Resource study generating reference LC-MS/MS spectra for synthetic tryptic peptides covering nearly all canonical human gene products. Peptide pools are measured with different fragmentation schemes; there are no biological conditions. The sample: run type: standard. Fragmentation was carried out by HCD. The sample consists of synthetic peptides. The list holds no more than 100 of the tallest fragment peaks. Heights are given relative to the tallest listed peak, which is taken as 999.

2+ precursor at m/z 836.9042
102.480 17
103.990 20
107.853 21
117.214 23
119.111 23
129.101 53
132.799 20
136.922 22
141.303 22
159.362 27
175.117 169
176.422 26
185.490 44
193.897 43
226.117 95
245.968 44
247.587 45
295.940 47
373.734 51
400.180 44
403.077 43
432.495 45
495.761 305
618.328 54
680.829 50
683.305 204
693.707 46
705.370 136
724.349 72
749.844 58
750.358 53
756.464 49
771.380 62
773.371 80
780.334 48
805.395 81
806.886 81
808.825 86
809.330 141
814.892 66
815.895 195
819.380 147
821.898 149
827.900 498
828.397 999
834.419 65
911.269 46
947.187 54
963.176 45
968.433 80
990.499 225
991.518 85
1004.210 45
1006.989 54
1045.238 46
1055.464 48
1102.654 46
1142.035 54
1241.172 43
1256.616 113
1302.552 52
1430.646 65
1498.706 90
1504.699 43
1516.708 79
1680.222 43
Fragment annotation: y1 = 175.117; b2 = 226.117; b4 = 400.180; y8^2+ = 495.761; y5 = 618.328; y12^2+ = 680.829; b7 = 683.305; y6 = 705.370; y13^2+ = 724.349; b14^2+ = 749.844; precursor-H2O^2+ = 827.900; precursor-NH3^2+ = 828.397; y7 = 834.419; b9 = 968.433; y8 = 990.499; b10 = 1055.464; y11-NH3 = 1256.616; y13-NH3 = 1430.646; b14 = 1498.706
Candidate peptides:
1) PQSSPADRESPFQAR, probability 99%
Modified residues: none
Theoretical neutral mass: 1671.7965 Da
Precursor error: -1.6 ppm
Intensity explained: 56%
Precursor neutral mass: 1671.794 Da
Residues the ladder does not order: P1-Q2, P5-D7, P11-A14